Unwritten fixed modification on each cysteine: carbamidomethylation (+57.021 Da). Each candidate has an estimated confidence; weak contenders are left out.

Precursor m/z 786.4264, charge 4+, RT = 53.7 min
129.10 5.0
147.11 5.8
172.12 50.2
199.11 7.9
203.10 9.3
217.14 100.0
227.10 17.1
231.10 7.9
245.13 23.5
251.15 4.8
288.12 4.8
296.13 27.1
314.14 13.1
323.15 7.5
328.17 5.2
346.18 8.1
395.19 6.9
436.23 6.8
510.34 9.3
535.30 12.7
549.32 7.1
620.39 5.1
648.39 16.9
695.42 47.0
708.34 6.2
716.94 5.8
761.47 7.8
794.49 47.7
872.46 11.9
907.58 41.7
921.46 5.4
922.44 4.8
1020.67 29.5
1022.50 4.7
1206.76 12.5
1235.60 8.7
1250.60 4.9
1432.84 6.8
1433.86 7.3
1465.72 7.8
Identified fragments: 147.11 (y1 +K) | 510.34 (y4 +HIL) | 695.42 (y6 +GQ) | 794.49 (y7 +V) | 907.58 (y8 +I) | 1206.76 (y11 +SVL) | 245.13 (b2 +MI) | 346.18 (b3 +T) | 129.10 (y1-H2O) | 328.17 (b3-H2O) | 217.14 (a2) | 199.11 (int PE-CO) | 203.10 (int TE-CO) | 227.10 (int PE) | 231.10 (int TE) | 251.15 (int HI) | 288.12 (int TEG) | 296.13 (int PES-H2O) | 314.14 (int PES) | 323.15 (int GQH) | 436.23 (int GQHI)
Hits:
  MITEGGVSINHQQVTNPESVLIVGQHILK picked at isotope +1 | 0.90
Molecular formula: C137H229N39O43S | Calculated monoisotopic mass: 3140.6652 Da | Explained intensity: 66% | Source protein: Tyrosine--tRNA ligase, mitochondrial (YARS2, Q9Y2Z4) | Protein's organism: Homo sapiens | Stretches of unproven order: M1-I2, E4-E18, S19-L21, G24-Q25, H26-L28

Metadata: Sample origin: Homo sapiens. The proteins were cleaved with trypsin. The fragmentation method was HCD.